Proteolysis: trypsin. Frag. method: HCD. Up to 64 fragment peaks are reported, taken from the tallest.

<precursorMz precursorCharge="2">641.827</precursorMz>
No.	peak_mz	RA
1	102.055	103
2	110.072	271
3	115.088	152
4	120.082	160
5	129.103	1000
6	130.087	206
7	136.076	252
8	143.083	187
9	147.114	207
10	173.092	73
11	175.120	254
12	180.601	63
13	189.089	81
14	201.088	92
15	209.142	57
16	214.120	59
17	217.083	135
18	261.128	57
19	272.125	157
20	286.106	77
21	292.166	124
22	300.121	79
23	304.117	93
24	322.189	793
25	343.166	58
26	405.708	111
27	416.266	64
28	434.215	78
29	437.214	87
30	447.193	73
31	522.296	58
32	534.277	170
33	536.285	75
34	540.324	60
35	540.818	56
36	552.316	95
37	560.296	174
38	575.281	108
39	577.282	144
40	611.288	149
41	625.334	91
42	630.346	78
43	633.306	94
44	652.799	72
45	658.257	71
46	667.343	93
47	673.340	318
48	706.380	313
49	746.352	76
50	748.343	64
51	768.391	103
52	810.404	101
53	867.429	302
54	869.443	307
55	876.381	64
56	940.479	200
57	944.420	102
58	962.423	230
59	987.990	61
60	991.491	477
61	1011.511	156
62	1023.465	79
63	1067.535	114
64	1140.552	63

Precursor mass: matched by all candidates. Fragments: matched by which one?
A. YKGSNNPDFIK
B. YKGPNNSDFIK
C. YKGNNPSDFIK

Answer: C, YKGNNPSDFIK. Count of matched b and y ions: 7 for A, 7 for B and 9 for C.

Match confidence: very strong
Assigned peaks: 120.082: immonium F | 129.103: y1-H2O+ | 130.087: y1-NH3+ | 136.076: immonium Y | 147.114: y1+ | 292.166: b2+ | 300.121: int PSD | 447.193: int PSDF | 522.296: y4+ | 560.296: y10++ | 577.282: b5+ | 633.306: prec-NH3++ | 706.380: y6+ | 876.381: b8+ | 991.491: y9+ | 1023.465: b9+